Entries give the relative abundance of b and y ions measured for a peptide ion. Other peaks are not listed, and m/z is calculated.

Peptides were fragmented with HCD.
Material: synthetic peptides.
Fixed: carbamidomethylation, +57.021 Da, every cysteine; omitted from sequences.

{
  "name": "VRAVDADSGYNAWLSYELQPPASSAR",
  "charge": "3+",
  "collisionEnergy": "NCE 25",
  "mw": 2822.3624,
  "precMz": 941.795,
  "mzs": [175.1190,294.6586,333.1881,343.1850,420.2201,541.3093,574.7702,588.3100,610.2888,685.3628,703.3284,727.3734,759.8704,802.9070,803.3864,813.4213,814.4053,871.4268,884.9181,926.5054,949.4394,1005.9814,1034.4901,1055.5480,1070.0107,1148.5331,1218.6113,1219.5702,1305.6433,1405.6495,1418.7274,1518.7335,1605.7656],
  "intensities": [1,2,2,25,2,3,3,6,7,100,8,4,7,2,3,18,9,2,3,12,11,3,3,8,4,4,4,15,11,7,4,6,3],
  "assignment": ["y1","y6^2+","y3","y7^2+","y4","b5","b11^2+","y6","b12^2+","y7","b13^2+","b7","b14^2+","y14^2+","b15^2+","y8","b8","b9","b16^2+","y9","b17^2+","b18^2+","b10","y10","b19^2+","b11","y11","b12","y12","b13","y13","b14","b15"]
}

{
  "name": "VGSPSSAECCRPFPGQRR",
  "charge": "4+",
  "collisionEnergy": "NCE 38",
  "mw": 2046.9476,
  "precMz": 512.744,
  "mzs": [157.0972,175.1190,244.1292,258.6537,307.1801,429.2407,445.2170,488.2312,511.9102,540.9209,569.9316,587.3065,602.2825,667.3218,718.3083,731.8431,767.3617,810.8777,854.3937,857.4741],
  "intensities": [65,100,9,4,8,21,13,13,25,40,64,5,33,8,71,10,13,20,21,5],
  "assignment": ["b2","y1","b3","y4^2+","y5^2+","y7^2+","y10^3+","y11^3+","y12^3+","y13^3+","y14^3+","y9^2+","y15^3+","y10^2+","b13^2+","y11^2+","y12^2+","y13^2+","y14^2+","y7"]
}

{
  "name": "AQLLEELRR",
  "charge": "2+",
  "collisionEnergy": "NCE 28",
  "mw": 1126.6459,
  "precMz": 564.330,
  "mzs": [175.1190,200.1030,287.1770,313.1870,408.2403,426.2711,444.3041,464.7823,528.8116,555.3137,573.3467,702.3893,815.4734,928.5574,953.5414],
  "intensities": [77,100,5,52,12,11,27,43,18,43,26,22,25,26,65],
  "assignment": ["y1","b2","y4^2+","b3","y6^2+","b4","y3","y7^2+","y8^2+","b5","y4","y5","y6","y7","b8"]
}

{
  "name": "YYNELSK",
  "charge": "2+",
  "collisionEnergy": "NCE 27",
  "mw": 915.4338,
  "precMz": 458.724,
  "mzs": [147.1128,234.1448,327.1339,347.2289,377.1925,441.1768,476.2715,570.2195,590.3144,753.3777],
  "intensities": [4,19,11,11,2,2,7,1,100,80],
  "assignment": ["y1","y2","b2","y3","y6^2+","b3","y4","b4","y5","y6"]
}

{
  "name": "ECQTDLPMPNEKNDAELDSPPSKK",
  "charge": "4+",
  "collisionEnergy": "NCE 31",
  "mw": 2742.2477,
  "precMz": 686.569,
  "mzs": [147.1128,275.2078,278.6763,290.0805,322.1923,362.2398,379.7058,418.1391,436.2478,459.2926,500.7691,519.1868,536.2877,556.3453,557.9443,590.2952,633.9754,634.2137,643.3774,650.8226,666.3264,704.0210,714.8701,742.3633,747.2978,758.4043,776.0459,779.3914,818.7321,836.4128,844.3505,871.4883,884.9392,950.4595,975.3911,998.9858,1000.5309,1055.5278,1071.5681,1113.0414,1163.5652,1186.5950,1300.6379,1428.7329,1557.7755,1768.8712],
  "intensities": [6,4,10,15,8,3,2,3,7,18,1,2,2,51,1,25,3,12,52,1,22,7,5,2,26,32,1,5,1,6,2,16,100,11,1,28,11,2,6,1,1,3,6,2,1,1],
  "assignment": ["y1","y2","y5^2+","b2","y6^2+","y3","y7^2+","b3","y8^2+","y4","y9^2+","b4","y10^2+","y5","y15^3+","y16^3+","y17^3+","b5","y6","y12^2+","y18^3+","y19^3+","y13^2+","y20^3+","b6","y7","y21^3+","y14^2+","y22^3+","y15^2+","b7","y8","y16^2+","y17^2+","b8","y18^2+","y9","y19^2+","y10","y20^2+","y21^2+","y11","y12","y13","y14","y16"]
}

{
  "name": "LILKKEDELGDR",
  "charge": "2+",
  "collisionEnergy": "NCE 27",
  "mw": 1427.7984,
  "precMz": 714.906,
  "mzs": [175.1190,227.1754,340.2595,347.1674,460.2514,468.3544,545.2804,589.2940,596.4494,601.8224,658.3644,704.3210,725.4920,833.3635,840.5189,961.4585,969.5615,1082.6456,1089.5535,1202.6376,1254.6940],
  "intensities": [35,42,14,6,11,6,40,37,12,100,20,17,6,46,25,76,8,5,31,23,19],
  "assignment": ["y1","b2","b3","y3","y4","b4","y9^2+","y5","b5","y10^2+","y11^2+","y6","b6","y7","b7","y8","b8","b9","y9","y10","b11"]
}

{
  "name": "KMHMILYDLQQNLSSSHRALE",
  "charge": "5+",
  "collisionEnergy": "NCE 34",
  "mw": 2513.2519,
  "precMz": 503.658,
  "mzs": [148.0604,199.1045,260.1427,261.1445,264.6247,313.1745,321.1667,332.1816,356.6905,377.7088,397.2016,400.2065,414.5460,425.2192,443.7225,459.2404,488.2827,500.2645,516.7539,528.2421,533.2692,557.2860,573.2960,621.3153,625.3416,637.3252,641.3262,676.3328,685.3445,712.3737,754.4103,799.4001,799.4057,886.4377,917.4736,999.5218,1032.5005,1113.5647,1145.5846],
  "intensities": [14,1,3,5,1,4,6,1,6,25,8,10,1,1,35,20,11,19,100,9,1,20,15,15,12,5,17,3,1,12,12,18,18,26,3,4,13,1,2],
  "assignment": ["y1","b3^2+","b2","y2","b4^2+","y5^2+","b5^2+","y3","y6^2+","b6^2+","b3","y7^2+","y11^3+","b10^3+","y8^2+","b7^2+","y4","y9^2+","b8^2+","b4","y14^3+","y10^2+","b9^2+","y11^2+","y5","b10^2+","b5","b17^3+","y12^2+","y6","b6","y14^2+","y7","y8","b7","y9","b8","y10","b9"]
}

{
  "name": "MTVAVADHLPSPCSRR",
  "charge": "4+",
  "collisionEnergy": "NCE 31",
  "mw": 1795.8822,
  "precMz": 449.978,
  "mzs": [175.1190,233.0954,338.1714,370.5259,408.8683,430.2138,432.5473,465.5701,486.7558,489.2491,522.2719,555.2853,612.7988,648.3173,697.8515,733.3701,859.4203],
  "intensities": [33,22,4,6,4,92,23,25,29,38,5,98,26,85,43,100,17],
  "assignment": ["y1","b2","y5^2+","y9^3+","y10^3+","y7^2+","y11^3+","y12^3+","y8^2+","y13^3+","y14^3+","y9^2+","y10^2+","y11^2+","y12^2+","y13^2+","y7"]
}

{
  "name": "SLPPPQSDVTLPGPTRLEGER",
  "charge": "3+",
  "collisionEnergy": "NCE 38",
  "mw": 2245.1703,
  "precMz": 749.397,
  "mzs": [175.1190,201.1234,361.1830,556.2964,612.8384,663.3622,712.8964,770.4099,813.9259,877.9552,926.4816,975.0080,1023.5344],
  "intensities": [45,15,17,28,8,18,49,17,59,31,100,50,9],
  "assignment": ["y1","b2","y3","y10^2+","y11^2+","y12^2+","y13^2+","y14^2+","y15^2+","y16^2+","y17^2+","y18^2+","y19^2+"]
}

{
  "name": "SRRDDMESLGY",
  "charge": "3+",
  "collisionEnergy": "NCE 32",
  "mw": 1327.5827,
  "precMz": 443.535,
  "mzs": [182.0812,239.1026,258.1379,315.6513,381.1716,400.2415,445.6929,489.2089,515.2685,545.7509,574.2617,630.2954,890.3785,977.4105],
  "intensities": [93,39,9,66,6,2,63,100,2,23,52,3,2,2],
  "assignment": ["y1","y2","b4^2+","b5^2+","b6^2+","b3","b7^2+","b8^2+","b4","b9^2+","b10^2+","b5","b7","b8"]
}

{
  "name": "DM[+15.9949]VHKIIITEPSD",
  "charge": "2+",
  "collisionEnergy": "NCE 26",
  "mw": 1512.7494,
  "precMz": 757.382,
  "mzs": [134.0448,221.0768,263.0696,318.1296,362.1380,427.2336,447.1722,483.7757,499.1969,534.2995,548.2198,576.8166,598.8208,626.3508,627.2919,647.3472,661.3039,690.8632,699.8685,740.3760,774.3880,853.4600,887.4720,966.5441,1015.5670,1067.5918,1152.6259,1196.6344,1251.6943],
  "intensities": [1,7,3,100,1,1,5,1,3,1,3,1,7,1,3,5,3,4,1,5,1,8,1,11,1,4,2,24,1],
  "assignment": ["y1","y2","b2","y3","b3","b7^2+","y4","b8^2+","b4","b9^2+","y5","y10^2+","b10^2+","y11^2+","b5","b11^2+","y6","b12^2+","y12^2+","b6","y7","b7","y8","b8","y9","b9","y10","b10","y11"]
}

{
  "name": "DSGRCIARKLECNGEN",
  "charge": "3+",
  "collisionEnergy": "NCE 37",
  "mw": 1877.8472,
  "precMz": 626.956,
  "mzs": [133.0608,203.0663,288.6134,319.1248,345.1554,380.6740,416.1888,458.7245,522.7720,576.2195,579.3140,643.8353,689.3035,723.8506,760.3406,780.8721,809.3829,810.3907,873.9042,916.4418],
  "intensities": [100,4,2,2,1,1,5,10,11,4,9,31,5,15,4,25,34,8,40,4],
  "assignment": ["y1","b2","b5^2+","y3","b6^2+","b7^2+","b4","b8^2+","b9^2+","b5","b10^2+","b11^2+","b6","b12^2+","b7","b13^2+","b14^2+","y13^2+","b15^2+","b8"]
}

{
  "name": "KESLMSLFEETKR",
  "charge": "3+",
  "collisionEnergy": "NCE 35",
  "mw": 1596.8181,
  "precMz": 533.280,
  "mzs": [173.0921,175.1190,202.6344,258.1448,267.1557,303.2139,331.6770,338.6703,345.1768,404.2616,405.2112,458.2609,461.7533,505.2693,533.3042,570.7896,589.3014,627.3315,662.3468,670.8476,676.3334,735.3689,789.4175,809.4152,922.4993,936.4859,1009.5313,1065.5286,1140.5718],
  "intensities": [1,35,3,11,1,7,6,3,5,28,31,15,8,9,90,9,15,5,100,12,33,9,29,88,16,4,24,1,9],
  "assignment": ["b3^2+","y1","y3^2+","b2","y4^2+","y2","y5^2+","b6^2+","b3","y3","y6^2+","b4","y7^2+","y8^2+","y4","y9^2+","b5","y10^2+","y5","y11^2+","b6","y12^2+","b7","y6","y7","b8","y8","b9","y9"]
}

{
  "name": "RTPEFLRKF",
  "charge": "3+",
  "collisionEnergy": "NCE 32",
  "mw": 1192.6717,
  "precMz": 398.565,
  "mzs": [166.0863,178.1080,242.6293,258.1561,282.1868,294.1812,355.2088,355.7210,450.2823,450.7561,468.7687,484.2514,514.8036,563.3664,631.3198,710.4348,744.4039,839.4774,936.5302],
  "intensities": [17,2,2,100,8,8,2,18,31,15,4,97,27,86,16,60,3,12,2],
  "assignment": ["y1","b3^2+","b4^2+","b2","y4^2+","y2","b3","y5^2+","y3","b7^2+","y7^2+","b4","b8^2+","y4","b5","y5","b6","y6","y7"]
}